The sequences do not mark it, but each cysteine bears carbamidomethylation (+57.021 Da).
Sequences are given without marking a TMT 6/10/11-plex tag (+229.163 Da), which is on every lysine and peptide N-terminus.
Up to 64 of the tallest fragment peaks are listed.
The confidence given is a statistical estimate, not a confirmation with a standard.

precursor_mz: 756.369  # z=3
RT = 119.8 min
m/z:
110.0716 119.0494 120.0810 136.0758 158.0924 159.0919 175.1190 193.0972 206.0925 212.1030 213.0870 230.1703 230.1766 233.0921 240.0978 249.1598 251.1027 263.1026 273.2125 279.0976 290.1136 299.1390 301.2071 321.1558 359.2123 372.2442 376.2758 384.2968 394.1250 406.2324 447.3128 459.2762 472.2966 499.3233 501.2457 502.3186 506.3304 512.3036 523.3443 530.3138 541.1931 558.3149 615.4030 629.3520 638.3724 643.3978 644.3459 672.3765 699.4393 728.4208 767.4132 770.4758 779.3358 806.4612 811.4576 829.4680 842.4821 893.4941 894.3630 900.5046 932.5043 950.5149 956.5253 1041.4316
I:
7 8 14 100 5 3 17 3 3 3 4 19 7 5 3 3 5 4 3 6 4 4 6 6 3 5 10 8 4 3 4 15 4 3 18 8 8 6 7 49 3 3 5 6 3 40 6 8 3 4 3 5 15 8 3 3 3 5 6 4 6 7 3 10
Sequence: AASAIYSGYIFDYDYYR
Assignment confidence: 0.99
Also possible: n/a
Molecular formula: C105[13C]4H148N21[15N]O31
Bonds covered: 13 of 16
Precursor neutral mass: 2266.085 Da
Order taken from the database: Y9-I10, Y13-D14
Ions assigned:
y1 +R: 175.1190
y3 +YY: 501.2457
y5 +YD: 779.3358
y6 +D: 894.3630
y7 +F: 1041.4316
b1 +A: 301.2071
b2 +A: 372.2442
b3 +S: 459.2762
b4 +A: 530.3138
b5 +I: 643.3978
b6 +Y: 806.4612
b7 +S: 893.4941
b8 +G: 950.5149
y1-NH3: 158.0924
y2-NH3: 321.1558
b4-H2O: 512.3036
b8-H2O: 932.5043
a1: 273.2125
a4: 502.3186
a5: 615.4030
internal-YS-H2O: 233.0921
internal-YS: 251.1027
internal-FD: 263.1026
internal-DY: 279.0976
internal-DYD: 394.1250
internal-FDYD: 541.1931
Imm-F: 120.0810
Imm-Y: 136.0758
whole tag: 230.1703
Apparently also in the isolation window: LEAELGNM[Oxidation]QGLVEDFK (3+), giving y1 376.2758, b2 472.2966, y2 523.3443, y3 638.3724, b4 672.3765, y4 767.4132, b6 842.4821, b7 956.5253

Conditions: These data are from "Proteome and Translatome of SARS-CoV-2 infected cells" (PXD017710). The sample analysed here came from Homo sapiens. Recorded for this sample: run type: fraction series; material: cells; fraction: 4. Digestion protease: trypsin. The mass spectrometer used was Q Exactive HF, with HCD as the fragmentation method.